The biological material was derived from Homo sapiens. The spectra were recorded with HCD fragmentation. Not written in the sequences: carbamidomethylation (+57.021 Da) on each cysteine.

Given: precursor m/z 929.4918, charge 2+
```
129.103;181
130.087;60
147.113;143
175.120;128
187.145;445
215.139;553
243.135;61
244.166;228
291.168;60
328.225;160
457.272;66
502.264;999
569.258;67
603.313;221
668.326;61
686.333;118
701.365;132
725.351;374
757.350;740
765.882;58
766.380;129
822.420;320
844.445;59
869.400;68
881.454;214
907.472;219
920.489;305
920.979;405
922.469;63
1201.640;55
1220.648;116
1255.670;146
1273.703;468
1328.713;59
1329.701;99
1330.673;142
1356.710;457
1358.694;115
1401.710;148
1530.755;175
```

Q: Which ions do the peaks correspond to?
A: y1+ +K at 147.113 | y3+ +GS at 291.168 | y6+ +PGG at 502.264 | y7+ +T at 603.313 | y9+ +LQ at 844.445 | y12+ +NSR at 1201.640 | y13+ +E at 1330.673 | y14+ +A at 1401.710 | y14++ at 701.365 | y15+ +E at 1530.755 | y15++ at 765.882 | y16++ +L at 822.420 | b2+ +TL at 215.139 | b3+ +L at 328.225 | b4+ +E at 457.272 | b11+ at 1255.670 | b12+ +T at 1356.710 | y1-H2O+ at 129.103 | y1-NH3+ at 130.087 | a2+ at 187.145 | a12+ at 1328.713 | precursor-H2O++ at 920.489 | precursor-NH3++ at 920.979 | int LE at 243.135

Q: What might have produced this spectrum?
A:
1. TLLEAENSRLQTPGGGSK, very high, 99%

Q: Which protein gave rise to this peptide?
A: Nestin (NES, P48681), residues 304 to 321.

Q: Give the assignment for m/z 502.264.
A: The peak at m/z 502.264 belongs to y6+, i.e. the last 6 residues (PGGGSK), charge 1+.

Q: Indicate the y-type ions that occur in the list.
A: y1, y3, y6, y7, y9, y12, y13, y14, y15 and y16.